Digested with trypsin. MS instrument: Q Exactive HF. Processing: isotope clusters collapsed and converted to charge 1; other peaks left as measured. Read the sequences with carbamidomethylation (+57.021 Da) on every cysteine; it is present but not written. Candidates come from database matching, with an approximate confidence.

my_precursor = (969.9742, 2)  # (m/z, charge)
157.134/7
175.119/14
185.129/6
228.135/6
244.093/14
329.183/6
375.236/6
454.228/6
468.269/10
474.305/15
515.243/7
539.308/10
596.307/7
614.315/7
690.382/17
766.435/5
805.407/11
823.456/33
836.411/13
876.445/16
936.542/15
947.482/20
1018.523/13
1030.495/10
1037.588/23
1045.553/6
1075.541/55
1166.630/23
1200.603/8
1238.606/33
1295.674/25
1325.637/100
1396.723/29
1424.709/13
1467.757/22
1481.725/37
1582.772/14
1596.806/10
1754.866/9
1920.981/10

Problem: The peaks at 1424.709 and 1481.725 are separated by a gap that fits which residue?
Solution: The distance between the peaks is 57.016, which fits the residue mass of glycine (G), 57.021.

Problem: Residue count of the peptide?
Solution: A total of 20 residues.

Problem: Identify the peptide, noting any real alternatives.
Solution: {"AGDLTGVSYGAAADTDVSLR": 0.99}

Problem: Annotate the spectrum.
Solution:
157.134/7 none
175.119/14 y_1
185.129/6 none
228.135/6 none
244.093/14 b_3
329.183/6 none
375.236/6 y_3
454.228/6 none
468.269/10 none
474.305/15 y_4
515.243/7 b_6
539.308/10 none
596.307/7 b_7-H2O
614.315/7 b_7
690.382/17 y_6
766.435/5 none
805.407/11 y_7
823.456/33 none
836.411/13 none
876.445/16 y_8
936.542/15 none
947.482/20 y_9
1018.523/13 y_10
1030.495/10 none
1037.588/23 none
1045.553/6 none
1075.541/55 y_11
1166.630/23 none
1200.603/8 none
1238.606/33 y_12
1295.674/25 none
1325.637/100 y_13
1396.723/29 none
1424.709/13 y_14
1467.757/22 none
1481.725/37 y_15
1582.772/14 y_16
1596.806/10 none
1754.866/9 none
1920.981/10 none

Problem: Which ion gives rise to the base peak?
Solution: That peak, m/z 1325.637, is y_13: the last 13 residues (SYGAAADTDVSLR), charge 1+.

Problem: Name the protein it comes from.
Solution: Alanine--tRNA ligase (alaS2, A0ABY3ZA84), residues 260 to 279.

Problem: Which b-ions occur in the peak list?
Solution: b3, b6 and b7.

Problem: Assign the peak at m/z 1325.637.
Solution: The ion y_13 gives the peak at m/z 1325.637; it corresponds to the last 13 residues (SYGAAADTDVSLR), charge 1+.